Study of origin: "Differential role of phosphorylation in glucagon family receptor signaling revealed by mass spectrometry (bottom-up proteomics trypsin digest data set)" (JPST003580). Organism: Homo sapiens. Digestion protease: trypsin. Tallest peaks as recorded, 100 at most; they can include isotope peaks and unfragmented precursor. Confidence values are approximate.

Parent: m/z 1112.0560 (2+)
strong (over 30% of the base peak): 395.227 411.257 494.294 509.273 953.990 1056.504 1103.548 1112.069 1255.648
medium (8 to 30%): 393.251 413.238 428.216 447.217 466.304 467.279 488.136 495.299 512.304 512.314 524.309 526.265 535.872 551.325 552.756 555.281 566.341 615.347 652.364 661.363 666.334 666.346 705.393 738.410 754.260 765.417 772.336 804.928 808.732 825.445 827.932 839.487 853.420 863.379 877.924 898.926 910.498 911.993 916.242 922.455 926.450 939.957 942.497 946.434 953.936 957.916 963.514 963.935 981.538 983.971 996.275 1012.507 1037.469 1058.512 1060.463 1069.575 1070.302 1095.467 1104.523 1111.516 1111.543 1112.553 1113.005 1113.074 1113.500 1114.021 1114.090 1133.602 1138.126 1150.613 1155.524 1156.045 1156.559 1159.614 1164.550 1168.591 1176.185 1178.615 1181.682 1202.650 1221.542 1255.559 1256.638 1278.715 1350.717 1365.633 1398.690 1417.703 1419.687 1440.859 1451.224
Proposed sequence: [+57.0215]-EILVGDVGQTVDDPYATFVK (0.35)
Peak assignments:
- y3, 393.251
- y4, 494.294
- y7, 825.445
- b3, 413.238
- b4, 512.304
- b13, 1398.690
- y8-18, 922.455
- y9-18, 1037.469
- b3-18, 395.227
- b5-18, 551.325
- b6-18, 666.346
- b7-18, 765.417
- b11-18, 1150.613
- prec-17^2, 1103.548
- y4 iso1, 495.299